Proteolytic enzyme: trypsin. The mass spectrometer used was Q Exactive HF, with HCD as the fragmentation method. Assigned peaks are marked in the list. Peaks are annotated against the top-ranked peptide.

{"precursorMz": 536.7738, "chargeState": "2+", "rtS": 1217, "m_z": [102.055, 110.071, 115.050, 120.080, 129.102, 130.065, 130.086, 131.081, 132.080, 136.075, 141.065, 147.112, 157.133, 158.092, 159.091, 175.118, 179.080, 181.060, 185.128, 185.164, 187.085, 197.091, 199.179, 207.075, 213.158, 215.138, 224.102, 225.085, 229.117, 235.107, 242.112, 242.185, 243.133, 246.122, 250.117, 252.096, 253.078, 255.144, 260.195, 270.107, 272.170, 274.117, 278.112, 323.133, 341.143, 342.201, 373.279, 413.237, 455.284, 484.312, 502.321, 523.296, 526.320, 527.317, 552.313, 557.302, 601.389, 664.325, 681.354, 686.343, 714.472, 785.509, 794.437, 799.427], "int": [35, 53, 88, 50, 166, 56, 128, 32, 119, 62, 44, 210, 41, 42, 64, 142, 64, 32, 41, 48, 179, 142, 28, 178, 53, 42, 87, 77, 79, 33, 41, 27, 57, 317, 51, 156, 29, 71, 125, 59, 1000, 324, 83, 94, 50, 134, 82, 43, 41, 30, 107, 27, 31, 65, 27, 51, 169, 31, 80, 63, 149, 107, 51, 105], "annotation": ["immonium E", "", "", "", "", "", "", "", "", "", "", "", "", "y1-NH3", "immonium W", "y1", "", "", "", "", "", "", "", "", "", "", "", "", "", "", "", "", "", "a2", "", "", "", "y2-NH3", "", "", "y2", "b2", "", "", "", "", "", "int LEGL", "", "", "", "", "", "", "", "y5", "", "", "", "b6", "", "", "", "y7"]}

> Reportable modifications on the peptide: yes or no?
No reportable modification.

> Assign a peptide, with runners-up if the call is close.
#1 SWLEGLDPR	99%